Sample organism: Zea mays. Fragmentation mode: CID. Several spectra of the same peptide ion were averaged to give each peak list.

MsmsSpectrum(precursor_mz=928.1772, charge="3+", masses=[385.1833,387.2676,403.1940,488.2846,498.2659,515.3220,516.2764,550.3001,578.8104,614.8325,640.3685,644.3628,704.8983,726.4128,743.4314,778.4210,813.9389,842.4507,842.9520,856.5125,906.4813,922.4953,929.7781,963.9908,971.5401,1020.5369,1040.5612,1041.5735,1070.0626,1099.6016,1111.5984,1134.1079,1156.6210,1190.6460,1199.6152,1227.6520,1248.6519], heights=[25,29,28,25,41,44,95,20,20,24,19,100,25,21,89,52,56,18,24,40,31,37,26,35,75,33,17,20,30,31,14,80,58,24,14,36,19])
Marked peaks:
| m/z | ion |
|---|---|
| 387.2676 | y3 |
| 515.3220 | y4 |
| 644.3628 | y5 |
| 743.4314 | y6 |
| 856.5125 | y7 |
| 971.5401 | y8 |
| 1099.6016 | y9 |
| 550.3001 | y9^2 |
| 1156.6210 | y10 |
| 578.8104 | y10^2 |
| 1227.6520 | y11 |
| 1134.1079 | y20^2 |
| 1190.6460 | y21^2 |
| 403.1940 | b4 |
| 516.2764 | b5 |
| 726.4128 | b7 |
| 640.3685 | b12^2 |
| 778.4210 | b14^2 |
| 813.9389 | b15^2 |
| 842.4507 | b16^2 |
| 906.4813 | b17^2 |
| 963.9908 | b18^2 |
| 1020.5369 | b19^2 |
| 1070.0626 | b20^2 |
| 385.1833 | b4-18 |
| 498.2659 | b5-18 |
| 704.8983 | b13-18^2 |
| 488.2846 | a5 |
| 922.4953 | precursor-17^3 |
| 842.9520 | b16^2 M+1 |
Best candidate: MATVLPLKPVQTFEAGQDIVEQVIR
P(correct): 0.99
Modified residues: none
Calculated monoisotopic mass: 2781.5099 Da